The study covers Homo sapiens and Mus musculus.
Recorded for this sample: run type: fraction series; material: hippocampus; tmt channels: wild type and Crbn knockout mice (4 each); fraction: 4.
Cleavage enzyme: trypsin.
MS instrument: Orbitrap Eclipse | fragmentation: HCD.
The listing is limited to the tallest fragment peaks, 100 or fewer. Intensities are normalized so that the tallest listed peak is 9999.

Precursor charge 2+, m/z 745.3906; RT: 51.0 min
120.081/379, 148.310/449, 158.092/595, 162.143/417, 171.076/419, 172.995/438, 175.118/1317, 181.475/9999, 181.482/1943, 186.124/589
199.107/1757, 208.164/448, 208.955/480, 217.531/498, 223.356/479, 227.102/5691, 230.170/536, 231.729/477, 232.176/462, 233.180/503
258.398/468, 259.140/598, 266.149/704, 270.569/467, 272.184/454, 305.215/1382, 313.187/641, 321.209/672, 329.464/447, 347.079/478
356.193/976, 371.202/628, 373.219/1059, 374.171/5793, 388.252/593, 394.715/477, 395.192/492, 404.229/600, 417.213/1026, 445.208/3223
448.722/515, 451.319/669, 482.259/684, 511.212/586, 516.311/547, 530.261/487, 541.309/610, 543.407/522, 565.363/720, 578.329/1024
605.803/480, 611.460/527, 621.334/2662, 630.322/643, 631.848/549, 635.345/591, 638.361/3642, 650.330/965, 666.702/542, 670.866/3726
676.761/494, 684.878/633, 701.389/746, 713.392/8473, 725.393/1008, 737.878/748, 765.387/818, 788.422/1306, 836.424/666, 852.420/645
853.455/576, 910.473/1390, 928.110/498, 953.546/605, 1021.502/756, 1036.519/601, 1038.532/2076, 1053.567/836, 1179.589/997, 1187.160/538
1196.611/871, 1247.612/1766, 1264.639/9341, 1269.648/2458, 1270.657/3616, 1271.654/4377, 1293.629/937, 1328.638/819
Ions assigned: y1 at 175.12 | y3 at 373.22 | y5 at 541.31 | y6 at 638.36 | y7 at 725.39 | y8 at 853.46 | y9 at 910.47 | y10 at 1038.53 | b4 at 765.39 | b5 at 852.42 | y1-NH3 at 158.09 | y2-NH3 at 259.14 | y3-NH3 at 356.19 | y6-NH3 at 621.33 | y8-NH3 at 836.42 | y10-NH3 at 1021.50 | b2-CH4SO at 516.31 | b4-CH4SO at 701.39 | b5-CH4SO at 788.42 | b8-CH4SO at 1053.57 | b9-H2O at 1196.61 | precursor-CH4SO²⁺ at 713.39 | intact tag at 305.22
Interpretation: (tmtpro)-M(ox)QGQSPPAPTR [secure, 99%]
Modifications: a TMTpro tag on the N-terminus and oxidation on M1 | Formula: C56[13C]7H105N17[15N]2O20S | Calculated monoisotopic mass: 1488.7680 Da | Precursor mass error: -0.9 ppm | Matched intensity: 28% | Backbone bonds with an ion: 8 of 10 | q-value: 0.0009 | Residues the ladder does not order: P7-A8, P9-T10